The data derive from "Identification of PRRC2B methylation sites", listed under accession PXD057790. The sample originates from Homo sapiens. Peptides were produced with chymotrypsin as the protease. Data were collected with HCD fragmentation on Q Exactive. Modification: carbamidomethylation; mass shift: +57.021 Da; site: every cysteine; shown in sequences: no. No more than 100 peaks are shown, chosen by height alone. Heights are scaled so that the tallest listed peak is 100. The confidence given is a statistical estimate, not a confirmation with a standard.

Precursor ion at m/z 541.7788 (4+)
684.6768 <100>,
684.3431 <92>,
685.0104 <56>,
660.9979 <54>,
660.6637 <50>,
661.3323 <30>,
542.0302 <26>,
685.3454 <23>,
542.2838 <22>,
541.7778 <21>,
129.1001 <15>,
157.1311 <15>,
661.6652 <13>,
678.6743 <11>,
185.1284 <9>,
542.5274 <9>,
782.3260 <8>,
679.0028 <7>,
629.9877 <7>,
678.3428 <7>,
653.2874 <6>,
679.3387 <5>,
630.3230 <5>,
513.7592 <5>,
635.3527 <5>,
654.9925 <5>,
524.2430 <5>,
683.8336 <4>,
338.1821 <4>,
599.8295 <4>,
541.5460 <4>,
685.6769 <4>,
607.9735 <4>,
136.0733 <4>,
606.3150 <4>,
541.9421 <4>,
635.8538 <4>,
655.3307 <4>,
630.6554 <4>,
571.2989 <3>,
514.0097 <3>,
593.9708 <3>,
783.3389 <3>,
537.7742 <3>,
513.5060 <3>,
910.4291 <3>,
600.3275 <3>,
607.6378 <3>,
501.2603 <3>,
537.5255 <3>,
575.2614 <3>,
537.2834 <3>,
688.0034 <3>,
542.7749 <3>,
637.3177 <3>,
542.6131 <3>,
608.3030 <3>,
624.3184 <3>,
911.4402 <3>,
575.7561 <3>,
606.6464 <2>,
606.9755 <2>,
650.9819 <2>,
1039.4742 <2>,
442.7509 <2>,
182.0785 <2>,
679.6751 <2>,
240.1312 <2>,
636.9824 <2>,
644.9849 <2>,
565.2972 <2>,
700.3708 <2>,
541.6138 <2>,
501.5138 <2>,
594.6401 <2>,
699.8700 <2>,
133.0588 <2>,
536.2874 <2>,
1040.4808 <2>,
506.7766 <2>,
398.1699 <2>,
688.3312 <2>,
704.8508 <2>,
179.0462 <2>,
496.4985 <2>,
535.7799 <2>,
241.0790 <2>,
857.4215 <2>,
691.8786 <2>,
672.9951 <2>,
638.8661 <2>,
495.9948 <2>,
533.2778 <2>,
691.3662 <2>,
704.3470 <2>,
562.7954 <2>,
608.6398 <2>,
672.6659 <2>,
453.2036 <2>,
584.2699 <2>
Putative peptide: IAAERKEAKQEKEEADRY
Certainty: 99%
Mods: none; Theoretical neutral mass: 2163.0920 Da; Precursor error: -2.7 ppm; Backbone bonds with an ion: 14 of 17; Protein match: Structural maintenance of chromosomes protein 1A (SMC1A, Q14683); Neutral mass: 2163.086 Da; Specificity: one end was not made by the enzyme; Order not fixed by the main ion series: R5-E7, A8-K9
Fragment assignments: 182.0785 -> y1; 338.1821 -> y2; 453.2036 -> y3; 524.2430 -> y4; 653.2874 -> y5; 782.3260 -> y6; 910.4291 -> y7; 1039.4742 -> y8; 584.2699 -> y9++; 683.8336 -> y11++; 593.9708 -> y14+++; 636.9824 -> y15+++; 660.6637 -> y16+++; 684.3431 -> y17+++; 513.5060 -> y17++++; 185.1284 -> b2; 691.8786 -> b12++; 571.2989 -> b15+++; 575.2614 -> y9-H2O++; 575.7561 -> y9-NH3++; 157.1311 -> a2; 537.2834 -> p-H2O++++; 537.5255 -> p-NH3++++; 541.7778 -> p++++; 136.0733 -> Y immonium; 513.7592 -> y17++++ iso1; 514.0097 -> y17++++ iso2; 537.7742 -> p-NH3++++ iso1; 542.0302 -> p++++ iso1; 542.2838 -> p++++ iso2; 637.3177 -> y15+++ iso1; 660.9979 -> y16+++ iso1; 661.3323 -> y16+++ iso2; 661.6652 -> y16+++ iso3; 684.6768 -> y17+++ iso1; 685.0104 -> y17+++ iso2; 685.3454 -> y17+++ iso3; 911.4402 -> y7 iso1; 1040.4808 -> y8 iso1